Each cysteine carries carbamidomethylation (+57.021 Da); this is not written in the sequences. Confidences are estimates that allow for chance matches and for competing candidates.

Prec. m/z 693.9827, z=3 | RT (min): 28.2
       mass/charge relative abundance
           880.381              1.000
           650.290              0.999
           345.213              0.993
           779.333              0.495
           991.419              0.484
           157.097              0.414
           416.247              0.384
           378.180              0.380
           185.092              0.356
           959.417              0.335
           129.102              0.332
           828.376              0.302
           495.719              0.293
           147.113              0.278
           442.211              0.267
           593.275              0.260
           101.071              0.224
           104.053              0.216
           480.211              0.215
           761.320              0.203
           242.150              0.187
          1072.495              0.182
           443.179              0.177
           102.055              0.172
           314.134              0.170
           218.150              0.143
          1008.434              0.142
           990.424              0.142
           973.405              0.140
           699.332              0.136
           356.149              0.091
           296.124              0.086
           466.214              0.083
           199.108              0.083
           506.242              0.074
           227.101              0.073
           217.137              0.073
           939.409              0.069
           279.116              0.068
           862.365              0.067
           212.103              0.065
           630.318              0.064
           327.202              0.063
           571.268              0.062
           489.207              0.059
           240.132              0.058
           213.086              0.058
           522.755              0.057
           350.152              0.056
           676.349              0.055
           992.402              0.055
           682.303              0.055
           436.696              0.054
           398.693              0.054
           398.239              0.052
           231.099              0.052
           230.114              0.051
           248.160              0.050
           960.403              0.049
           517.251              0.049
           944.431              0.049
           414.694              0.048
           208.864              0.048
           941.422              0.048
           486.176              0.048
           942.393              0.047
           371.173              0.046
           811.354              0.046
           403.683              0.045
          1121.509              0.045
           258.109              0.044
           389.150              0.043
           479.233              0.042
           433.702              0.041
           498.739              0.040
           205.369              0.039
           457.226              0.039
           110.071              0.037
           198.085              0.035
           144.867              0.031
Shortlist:
1. SPEEKQEMLQTEGSQCAK [high]
Mods: only the fixed ones
Monoisotopic mass: 2078.9249 Da
Precursor error: +0.7 ppm
Matched intensity: 74%
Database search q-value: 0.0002
Organism: Homo sapiens
Order not shown by the fragments: S1-P2
Ions assigned: 101.071 (immonium Q) | 102.055 (immonium E) | 104.053 (immonium M) | 129.102 (y1-H2O) | 147.113 (y1) | 157.097 (a2) | 185.092 (b2) | 199.108 (internal PE-CO) | 212.103 (internal QT-H2O) | 213.086 (internal TE-H2O) | 218.150 (y2) | 227.101 (internal PE) | 230.114 (internal QT) | 231.099 (internal TE) | 242.150 (internal LQ) | 258.109 (internal QE) | 296.124 (b3-H2O) | 314.134 (b3) | 356.149 (internal PEE) | 378.180 (y3) | 389.150 (internal QEM) | 414.694 (b7^2) | 443.179 (b4) | 480.211 (b8^2) | 489.207 (y4-NH3) | 495.719 (y9-H2O^2) | 506.242 (y4) | 571.268 (b5) | 593.275 (y5) | 650.290 (y6) | 682.303 (b6-NH3) | 699.332 (b6) | 761.320 (y7-H2O) | 779.333 (y7) | 811.354 (b7-NH3) | 828.376 (b7) | 862.365 (y8-H2O) | 880.381 (y8) | 939.409 (y16-H2O^2) | 941.422 (b8-H2O) | 942.393 (b8-NH3) | 959.417 (b8) | 990.424 (y9-H2O) | 991.419 (y9-NH3) | 1008.434 (y9) | 1072.495 (b9) | 1121.509 (y10)

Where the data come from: Material from Homo sapiens was analysed. Sample conditions: run type: fraction series; material: kidney cortex biopsy, pooled; fraction: gel slice 13. Protein cleavage by trypsin. The data come from Q Exactive HF.